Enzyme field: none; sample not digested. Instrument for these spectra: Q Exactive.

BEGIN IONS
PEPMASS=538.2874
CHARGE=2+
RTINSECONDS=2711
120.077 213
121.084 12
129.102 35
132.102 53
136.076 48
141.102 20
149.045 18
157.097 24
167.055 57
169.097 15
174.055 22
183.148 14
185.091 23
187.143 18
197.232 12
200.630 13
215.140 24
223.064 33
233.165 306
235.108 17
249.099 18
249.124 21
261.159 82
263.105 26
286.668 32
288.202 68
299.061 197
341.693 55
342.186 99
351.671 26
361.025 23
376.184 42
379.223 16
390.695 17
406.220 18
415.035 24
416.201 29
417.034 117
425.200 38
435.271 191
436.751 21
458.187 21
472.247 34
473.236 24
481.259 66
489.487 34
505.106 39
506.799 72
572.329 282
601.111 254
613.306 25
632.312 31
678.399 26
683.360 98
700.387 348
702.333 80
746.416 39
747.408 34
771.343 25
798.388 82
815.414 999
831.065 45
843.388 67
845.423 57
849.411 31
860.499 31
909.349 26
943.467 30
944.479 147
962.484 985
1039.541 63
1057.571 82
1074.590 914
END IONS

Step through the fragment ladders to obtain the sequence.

The precursor at m/z 538.2874, charge 2+, has a neutral mass of 1074.560 Da.

y series, read from the C-terminus, beginning at water plus a proton (19.018):
y1 132.102: +113.084 = L/I
y2 288.202: +156.100 = R
y3 435.271: +147.069 = F
y4 572.329: +137.058 = H
y5 700.387: +128.058 = Q
y6 815.414: +115.027 = D
y7 962.484: +147.070 = F
From the final y ion to the full peptide (MH+): 113.08 = L/I

b ions: N-terminus first, starting mass one proton (1.007):
b2 261.159: +260.152 = possibly F + L/I (order not shown)
b3 376.184: +115.025 = D
b? 944.479: +568.295 = a gap of unknown composition
MH+ less water exceeds the last b ion by 113.08, corresponding to L/I

Result: LFDQHFRL, 1074.561 Da (calculated). The masses do not tell L from I, so that choice is not read from the ladders.

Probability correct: 99%
Annotation: 815.41 [y6] | 962.48 [y7] | 700.39 [y5] | 233.17 [a2] | 572.33 [y4] | 435.27 [y3] | 944.48 [b7] | 342.19 [y5-NH3++] | 683.36 [y5-NH3] | 261.16 [b2] | 798.39 [y6-NH3] | 288.20 [y2] | 132.10 [y1] | 376.18 [b3] | 286.67 [y4++] | 263.11 [int. FD] | 771.34 [b6-NH3] | 473.24 [y7-NH3++] | 235.11 [int. FD-CO]